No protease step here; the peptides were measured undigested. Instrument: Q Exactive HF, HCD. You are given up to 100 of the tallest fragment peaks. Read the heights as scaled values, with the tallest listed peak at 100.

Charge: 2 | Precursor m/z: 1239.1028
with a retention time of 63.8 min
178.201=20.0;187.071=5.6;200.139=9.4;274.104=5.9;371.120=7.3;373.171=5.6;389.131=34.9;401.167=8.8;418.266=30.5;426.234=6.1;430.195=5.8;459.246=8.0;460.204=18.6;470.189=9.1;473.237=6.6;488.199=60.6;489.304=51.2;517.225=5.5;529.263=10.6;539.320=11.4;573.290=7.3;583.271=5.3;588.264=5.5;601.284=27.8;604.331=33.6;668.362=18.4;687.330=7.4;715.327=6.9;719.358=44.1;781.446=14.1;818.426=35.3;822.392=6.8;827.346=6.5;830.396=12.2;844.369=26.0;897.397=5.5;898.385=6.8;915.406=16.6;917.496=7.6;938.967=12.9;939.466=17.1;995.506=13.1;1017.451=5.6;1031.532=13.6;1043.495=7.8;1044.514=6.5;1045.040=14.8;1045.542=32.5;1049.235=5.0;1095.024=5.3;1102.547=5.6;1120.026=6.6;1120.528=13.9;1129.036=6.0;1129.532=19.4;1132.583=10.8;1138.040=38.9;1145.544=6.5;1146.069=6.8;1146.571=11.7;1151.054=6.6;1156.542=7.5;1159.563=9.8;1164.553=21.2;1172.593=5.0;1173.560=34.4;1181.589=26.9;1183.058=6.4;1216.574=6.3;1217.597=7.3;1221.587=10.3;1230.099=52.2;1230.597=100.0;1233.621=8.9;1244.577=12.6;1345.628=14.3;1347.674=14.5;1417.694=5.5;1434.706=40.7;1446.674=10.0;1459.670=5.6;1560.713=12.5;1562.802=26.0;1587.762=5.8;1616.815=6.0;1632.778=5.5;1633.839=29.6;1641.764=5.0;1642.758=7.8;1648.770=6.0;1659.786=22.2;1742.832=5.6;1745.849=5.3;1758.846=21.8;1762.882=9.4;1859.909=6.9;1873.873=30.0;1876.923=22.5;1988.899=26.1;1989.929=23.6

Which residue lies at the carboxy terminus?
Leucine or isoleucine, L/I.

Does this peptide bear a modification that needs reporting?
Modifications to report: none.

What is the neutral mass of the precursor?
Using (m/z − 1.00728) × 2, the mass is 2476.191 Da.

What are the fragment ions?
[(187.071, "b2"), (200.139, "AK internal"), (274.104, "b3"), (371.120, "b4-18"), (373.171, "ASDV internal"), (389.131, "b4"), (401.167, "VDDA internal"), (418.266, "y4"), (430.195, "DDAK internal"), (460.204, "a5"), (470.189, "b5-18"), (488.199, "b5"), (489.304, "y5"), (573.290, "a6"), (583.271, "b6-18"), (601.284, "b6"), (604.331, "y6"), (687.330, "a7"), (715.327, "b7"), (719.358, "y7"), (818.426, "y8"), (827.346, "b8-17"), (830.396, "b16^2"), (844.369, "b8"), (897.397, "b9-18"), (898.385, "b9-17"), (915.406, "b9"), (917.496, "y9"), (938.967, "y18^2"), (939.466, "y18^2 iso1"), (995.506, "y19^2"), (1031.532, "y10"), (1043.495, "b10"), (1045.040, "y20^2"), (1045.542, "y20^2 iso1"), (1102.547, "y21^2"), (1129.036, "b22-18^2"), (1129.532, "b22-17^2"), (1132.583, "y11"), (1138.040, "b22^2"), (1146.069, "y22^2"), (1146.571, "y22^2 iso1"), (1164.553, "b23-18^2"), (1172.593, "y23-18^2"), (1173.560, "b23^2"), (1181.589, "y23^2"), (1216.574, "a12"), (1230.099, "p-18^2"), (1230.597, "p-17^2"), (1244.577, "b12"), (1345.628, "b13"), (1347.674, "y13"), (1434.706, "y14"), (1446.674, "b14"), (1560.713, "b15"), (1562.802, "y15"), (1616.815, "y16-17"), (1633.839, "y16"), (1641.764, "b16-18"), (1642.758, "b16-17"), (1659.786, "b16"), (1745.849, "y17-17"), (1758.846, "b17"), (1762.882, "y17"), (1859.909, "y18-17"), (1873.873, "b18"), (1876.923, "y18"), (1988.899, "b19")]

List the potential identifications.
DASDVINEAKSNTTNVVDDAKSAL
Estimated probability: 0.99

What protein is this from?
Uncharacterized protein (LOC112272658, A0A2K1IX92), residues 201 to 224.